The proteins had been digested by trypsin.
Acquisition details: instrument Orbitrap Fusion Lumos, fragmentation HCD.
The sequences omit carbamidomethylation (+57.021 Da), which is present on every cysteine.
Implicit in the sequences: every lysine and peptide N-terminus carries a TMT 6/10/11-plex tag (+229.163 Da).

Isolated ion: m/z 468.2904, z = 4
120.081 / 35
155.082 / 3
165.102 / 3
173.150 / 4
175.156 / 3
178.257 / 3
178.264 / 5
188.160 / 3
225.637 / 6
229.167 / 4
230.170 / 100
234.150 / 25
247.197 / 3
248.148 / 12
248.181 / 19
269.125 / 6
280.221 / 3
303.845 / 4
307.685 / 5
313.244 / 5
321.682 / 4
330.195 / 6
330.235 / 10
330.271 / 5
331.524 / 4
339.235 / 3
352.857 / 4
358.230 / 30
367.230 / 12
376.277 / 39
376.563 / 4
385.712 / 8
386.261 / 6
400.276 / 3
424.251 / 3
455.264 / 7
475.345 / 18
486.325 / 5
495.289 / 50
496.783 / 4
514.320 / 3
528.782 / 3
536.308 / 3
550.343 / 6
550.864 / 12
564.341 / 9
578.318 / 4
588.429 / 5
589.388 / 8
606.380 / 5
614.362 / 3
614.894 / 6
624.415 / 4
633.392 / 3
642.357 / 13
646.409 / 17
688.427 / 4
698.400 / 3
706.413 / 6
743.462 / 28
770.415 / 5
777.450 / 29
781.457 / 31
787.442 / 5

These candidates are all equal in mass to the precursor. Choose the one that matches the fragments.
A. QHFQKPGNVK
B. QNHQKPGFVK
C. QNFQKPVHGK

Answer: A

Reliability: 90%
Annotation: 376.277 is y1 | 475.345 is y2 | 589.388 is y3 | 646.409 is y4 | 743.462 is y5 | 550.864 is y6^2 | 614.894 is y7^2 | 688.427 is y8^2 | 358.230 is b1 | 495.289 is b2 | 248.148 is b2^2 | 642.357 is b3 | 321.682 is b3^2 | 770.415 is b4 | 385.712 is b4^2 | 564.341 is b5^2 | 376.563 is b5^3 | 698.400 is b8^2 | 606.380 is y7-17^2 | 330.235 is a1 | 614.362 is a3 | 155.082 is int(PG) | 269.125 is int(PGN) | 486.325 is int(QK) | 633.392 is int(FQK) | 120.081 is immonium F | 230.170 is tag ion